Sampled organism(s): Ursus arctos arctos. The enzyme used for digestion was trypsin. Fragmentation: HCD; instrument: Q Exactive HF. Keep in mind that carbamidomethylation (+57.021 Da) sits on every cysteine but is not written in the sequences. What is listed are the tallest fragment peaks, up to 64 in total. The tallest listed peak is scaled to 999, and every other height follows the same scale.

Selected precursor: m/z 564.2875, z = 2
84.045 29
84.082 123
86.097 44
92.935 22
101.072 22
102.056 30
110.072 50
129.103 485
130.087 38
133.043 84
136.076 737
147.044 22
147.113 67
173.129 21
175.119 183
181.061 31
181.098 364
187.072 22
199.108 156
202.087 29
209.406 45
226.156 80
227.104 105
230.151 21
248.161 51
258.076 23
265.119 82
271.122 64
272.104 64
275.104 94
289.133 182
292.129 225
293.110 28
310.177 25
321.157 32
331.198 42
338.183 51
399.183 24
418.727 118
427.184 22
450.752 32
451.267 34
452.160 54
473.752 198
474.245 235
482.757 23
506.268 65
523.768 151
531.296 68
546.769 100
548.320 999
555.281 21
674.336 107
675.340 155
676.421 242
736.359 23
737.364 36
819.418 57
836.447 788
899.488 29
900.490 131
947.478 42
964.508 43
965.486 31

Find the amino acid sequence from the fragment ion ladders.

Converting the precursor at m/z 564.2875 (2+) to neutral mass gives 1126.560 Da.

From a start of water plus a proton (19.018), the y ions read from the C-terminal end:
y1 175.119: +156.101 = R
y2 338.183: +163.064 = Y
y3 451.267: +113.084 = L/I
y4 548.320: +97.053 = P
y5 676.421: +128.101 = K
y6 836.447: +160.026 = C(+57.02)
y7 964.508: +128.061 = Q
Interval from the last y ion to the full peptide (MH+): 163.06 = Y

Beginning at a proton (1.007), read the b ions from the N-terminus:
b2 292.129: +291.122 = a gap that fits Q + Y (order open)
b3 452.160: +160.031 = C(+57.02)

So the match is YQCKPLYR, and its mass works out to 1126.559 Da. The ladders do not distinguish L from I.

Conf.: 0.99
Annotation: 175.119: y(1) | 338.183: y(2) | 451.267: y(3) | 548.320: y(4) | 676.421: y(5) | 836.447: y(6) | 418.727: y(6)^2 | 964.508: y(7) | 482.757: y(7)^2 | 292.129: b(2) | 452.160: b(3) | 321.157: y(2)-17 | 531.296: y(4)-17 | 819.418: y(6)-17 | 947.478: y(7)-17 | 474.245: y(7)-17^2 | 275.104: b(2)-17 | 555.281: precursor-18^2 | 226.156: KP internal | 289.133: CK internal | 84.045: imm. Q-17 | 84.082: imm. K-17 | 86.097: imm. L/I | 101.072: imm. Q | 133.043: imm. C(cam) | 136.076: imm. Y